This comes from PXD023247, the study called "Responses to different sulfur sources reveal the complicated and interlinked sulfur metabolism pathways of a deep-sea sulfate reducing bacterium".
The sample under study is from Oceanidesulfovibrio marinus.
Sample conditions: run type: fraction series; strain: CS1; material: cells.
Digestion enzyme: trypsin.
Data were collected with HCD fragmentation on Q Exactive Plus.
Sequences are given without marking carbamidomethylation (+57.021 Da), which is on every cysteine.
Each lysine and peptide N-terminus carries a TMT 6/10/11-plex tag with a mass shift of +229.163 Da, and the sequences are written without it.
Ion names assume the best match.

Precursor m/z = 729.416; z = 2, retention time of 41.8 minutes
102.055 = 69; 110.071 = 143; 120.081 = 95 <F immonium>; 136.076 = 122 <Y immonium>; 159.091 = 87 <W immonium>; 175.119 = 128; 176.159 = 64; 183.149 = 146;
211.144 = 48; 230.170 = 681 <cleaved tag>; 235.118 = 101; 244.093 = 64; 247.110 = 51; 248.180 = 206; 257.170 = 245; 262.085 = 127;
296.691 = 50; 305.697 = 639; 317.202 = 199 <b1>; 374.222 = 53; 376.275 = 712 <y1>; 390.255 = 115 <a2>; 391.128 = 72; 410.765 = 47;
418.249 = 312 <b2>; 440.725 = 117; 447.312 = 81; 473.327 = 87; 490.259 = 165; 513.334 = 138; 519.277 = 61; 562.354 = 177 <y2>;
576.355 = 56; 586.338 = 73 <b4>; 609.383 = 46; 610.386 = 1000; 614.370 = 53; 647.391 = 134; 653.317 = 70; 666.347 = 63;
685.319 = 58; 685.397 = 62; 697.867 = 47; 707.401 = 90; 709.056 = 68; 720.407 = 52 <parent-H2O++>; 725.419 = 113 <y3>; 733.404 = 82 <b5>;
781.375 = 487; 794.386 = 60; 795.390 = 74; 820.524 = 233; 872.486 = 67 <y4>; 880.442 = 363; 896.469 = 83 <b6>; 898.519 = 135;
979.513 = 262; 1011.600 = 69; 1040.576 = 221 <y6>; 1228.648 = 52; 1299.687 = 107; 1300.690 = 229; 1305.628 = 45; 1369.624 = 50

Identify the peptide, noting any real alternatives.
STPAFYWK, 0.99
Likely also present: MSAFDVVM(+15.99)NEPIPHK (3+), giving 513.334 [y2], 519.277 [b3], 610.386 [y3], 666.347 [b4], 781.375 [b5], 820.524 [y5], 880.442 [b6], 979.513 [b7], 1369.624 [b10]